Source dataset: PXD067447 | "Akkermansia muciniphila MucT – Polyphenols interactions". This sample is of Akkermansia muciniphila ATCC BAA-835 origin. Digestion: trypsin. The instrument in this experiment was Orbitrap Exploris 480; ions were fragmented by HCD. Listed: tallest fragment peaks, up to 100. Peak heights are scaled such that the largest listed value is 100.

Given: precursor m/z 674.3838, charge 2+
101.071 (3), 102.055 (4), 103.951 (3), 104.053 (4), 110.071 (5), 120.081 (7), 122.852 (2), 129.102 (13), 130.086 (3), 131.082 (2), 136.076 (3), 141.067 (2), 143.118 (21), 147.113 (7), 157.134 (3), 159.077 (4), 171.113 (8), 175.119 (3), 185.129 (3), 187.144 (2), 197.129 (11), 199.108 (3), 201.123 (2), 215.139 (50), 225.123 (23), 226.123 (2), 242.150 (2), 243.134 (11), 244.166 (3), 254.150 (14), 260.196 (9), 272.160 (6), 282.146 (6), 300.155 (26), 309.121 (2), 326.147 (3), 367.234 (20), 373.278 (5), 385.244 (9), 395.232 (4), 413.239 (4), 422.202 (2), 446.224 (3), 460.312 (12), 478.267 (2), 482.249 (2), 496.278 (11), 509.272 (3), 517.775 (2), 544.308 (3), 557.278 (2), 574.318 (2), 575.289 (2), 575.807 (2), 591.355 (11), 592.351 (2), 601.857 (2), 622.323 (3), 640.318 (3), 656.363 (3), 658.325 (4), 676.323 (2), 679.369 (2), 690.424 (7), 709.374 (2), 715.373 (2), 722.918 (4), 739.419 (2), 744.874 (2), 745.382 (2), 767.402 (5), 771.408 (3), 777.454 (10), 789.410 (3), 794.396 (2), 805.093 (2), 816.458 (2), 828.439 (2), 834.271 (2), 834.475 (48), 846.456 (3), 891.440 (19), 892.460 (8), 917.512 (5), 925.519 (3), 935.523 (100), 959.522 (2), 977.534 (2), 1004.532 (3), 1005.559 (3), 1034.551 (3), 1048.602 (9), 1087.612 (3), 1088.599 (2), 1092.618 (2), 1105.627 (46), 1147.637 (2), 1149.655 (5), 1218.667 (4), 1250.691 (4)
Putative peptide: ELGITGSVMSLLK
Conf.: 98%
Modified residues: none
Elemental formula: C59H106N14O19S
Calculated monoisotopic mass: 1346.7479 Da
Intensity explained: 68%
Bonds covered: 11 of 12
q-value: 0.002
Protein's organism: Akkermansia muciniphila
Precursor neutral mass: 1346.753 Da
Peaks accounted for: y1 (147.113), y2 (260.196), y3 (373.278), y4 (460.312), y5 (591.355), y6 (690.424), y7 (777.454), y8 (834.475), y9 (935.523), y10 (1048.602), y11 (1105.627), b2 (243.134), b3 (300.155), b4 (413.239), y1-H2O (129.102), y1-NH3 (130.086), y8-H2O (816.458), y9-H2O (917.512), y11-H2O (1087.612), y11-NH3 (1088.599), y11-H2O++ (544.308), b2-H2O (225.123), b3-H2O (282.146), b4-H2O (395.232), b5-H2O (496.278), a1 (102.055), a2 (215.139), a3 (272.160), a4 (385.244), int(TG-CO) (131.082), int(TG-H2O) (141.067), int(LG-CO) (143.118), int(TG) (159.077), int(LG) (171.113), int(SL) (201.123), M immonium (104.053)